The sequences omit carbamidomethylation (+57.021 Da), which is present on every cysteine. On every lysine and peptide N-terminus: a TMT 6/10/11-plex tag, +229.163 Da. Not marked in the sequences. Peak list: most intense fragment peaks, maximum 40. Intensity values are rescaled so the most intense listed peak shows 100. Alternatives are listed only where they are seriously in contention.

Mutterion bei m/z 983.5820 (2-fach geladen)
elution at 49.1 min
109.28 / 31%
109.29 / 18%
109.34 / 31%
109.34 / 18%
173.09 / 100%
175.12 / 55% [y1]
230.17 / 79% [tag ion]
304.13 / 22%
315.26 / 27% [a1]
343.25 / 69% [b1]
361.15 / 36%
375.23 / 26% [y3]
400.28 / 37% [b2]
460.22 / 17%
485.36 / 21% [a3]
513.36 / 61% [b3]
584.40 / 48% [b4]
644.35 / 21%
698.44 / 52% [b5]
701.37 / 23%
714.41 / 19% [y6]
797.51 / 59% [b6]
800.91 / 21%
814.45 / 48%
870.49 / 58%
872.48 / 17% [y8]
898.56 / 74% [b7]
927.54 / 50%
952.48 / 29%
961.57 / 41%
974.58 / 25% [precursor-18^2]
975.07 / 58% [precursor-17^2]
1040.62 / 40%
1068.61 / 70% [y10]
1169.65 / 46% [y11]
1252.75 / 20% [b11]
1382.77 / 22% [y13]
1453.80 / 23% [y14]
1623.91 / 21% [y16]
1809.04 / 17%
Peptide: LGLANVTPVGTPLEVTR
Assignment confidence: firm, 99%
Close rivals: nothing close
Mods: only the fixed ones
Monoisotopic mass: 1965.1462 Da
Share of listed intensity explained: 60%
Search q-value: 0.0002
Protein: Cytidine deaminase (DQK91_14575, A0A6P1ZG99)
Taxon: Oceanidesulfovibrio marinus
Measured neutral mass: 1965.149 Da

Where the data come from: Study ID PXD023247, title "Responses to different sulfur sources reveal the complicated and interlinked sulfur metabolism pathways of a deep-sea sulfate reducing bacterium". The sample derives from Oceanidesulfovibrio marinus. Experimental condition: run type: fraction series; strain: CS1; material: cells. Peptides were generated by digestion with trypsin. Instrument: Q Exactive Plus (fragmentation by HCD).